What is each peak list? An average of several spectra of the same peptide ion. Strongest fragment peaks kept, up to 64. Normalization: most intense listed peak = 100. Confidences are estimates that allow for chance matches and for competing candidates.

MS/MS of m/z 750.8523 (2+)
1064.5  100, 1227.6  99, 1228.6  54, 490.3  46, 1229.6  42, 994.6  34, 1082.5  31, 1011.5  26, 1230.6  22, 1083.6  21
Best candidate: C(cam)IYAC(cam)ELTAFPR (confidence 90%)
Elemental formula: C66H101N17O19S2; Calculated monoisotopic mass: 1499.6901 Da; Backbone bonds with an ion: 4 of 11
Fragment ions: 490.3 is y4; 1011.5 is b8; 1064.5 is y9; 1082.5 is b9; 1083.6 is b9 isotope; 1227.6 is y10; 1228.6 is y10 isotope

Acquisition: In terms of species, the sample is from Plasmodium falciparum. Fragmentation = CID. Fragment m/z values are accurate only to about 0.5.